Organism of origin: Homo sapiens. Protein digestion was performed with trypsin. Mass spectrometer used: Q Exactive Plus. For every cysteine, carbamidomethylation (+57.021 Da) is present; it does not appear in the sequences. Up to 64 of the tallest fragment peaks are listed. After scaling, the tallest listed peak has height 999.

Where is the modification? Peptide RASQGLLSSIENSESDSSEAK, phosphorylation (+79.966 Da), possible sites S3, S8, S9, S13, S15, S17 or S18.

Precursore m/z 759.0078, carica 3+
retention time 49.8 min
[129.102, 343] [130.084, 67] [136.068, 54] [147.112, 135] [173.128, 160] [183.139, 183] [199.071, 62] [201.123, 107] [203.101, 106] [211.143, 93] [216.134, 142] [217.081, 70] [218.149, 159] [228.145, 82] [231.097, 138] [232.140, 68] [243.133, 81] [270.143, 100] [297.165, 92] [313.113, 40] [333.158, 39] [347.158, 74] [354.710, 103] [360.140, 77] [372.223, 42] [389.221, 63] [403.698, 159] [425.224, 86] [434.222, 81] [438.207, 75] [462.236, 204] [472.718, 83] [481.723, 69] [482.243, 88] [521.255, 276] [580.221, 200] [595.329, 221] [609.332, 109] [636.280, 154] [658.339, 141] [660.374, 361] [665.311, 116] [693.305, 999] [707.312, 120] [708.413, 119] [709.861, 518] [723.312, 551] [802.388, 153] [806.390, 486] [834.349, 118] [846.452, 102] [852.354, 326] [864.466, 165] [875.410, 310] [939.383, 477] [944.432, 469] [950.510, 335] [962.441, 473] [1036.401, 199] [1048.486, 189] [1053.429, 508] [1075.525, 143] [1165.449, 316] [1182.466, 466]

The evidence from b5 at 580.221, b6 at 693.305 and b7 at 806.390 fits S3 and not S8. When tested against b5 at 580.221, b6 at 693.305 and b7 at 806.390, the placement at S3 holds and the placement at S9 does not. Localization to S3 is in line with b6 at 693.305, b7 at 806.390 and y10 at 1053.429; localization to S13 is not. The modification sits at S3, so the peptide is RAS(+79.97)QGLLSSIENSESDSSEAK.

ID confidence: 0.99
What each peak is: 693.305 [b6] | 723.312 [y7] | 1053.429 [y10] | 806.390 [b7] | 939.383 [y9] | 962.441 [b9-18] | 1182.466 [y11] | 129.102 [y1-18] | 852.354 [y8] | 1165.449 [y11-17] | 875.410 [b8-18] | 521.255 [y5] | 595.329 [b6-98] | 580.221 [b5] | 1036.401 [y10-17] | 403.698 [b7^2] | 218.149 [y2] | 636.280 [y6] | 1075.525 [b10-18] | 147.112 [y1] | 708.413 [b7-98] | 834.349 [y8-18] | 665.311 [a6] | 201.123 [y2-17] | 354.710 [b7-98^2] | 297.165 [b3-98] | 482.243 [b5-98] | 425.224 [b4-98] | 228.145 [b2] | 434.222 [y4] | 243.133 [internal-IE] | 438.207 [b8-18^2] | 347.158 [b6^2] | 217.081 [internal-SE] | 481.723 [b9-18^2] | 130.084 [y1-17] | 199.071 [internal-SE-18]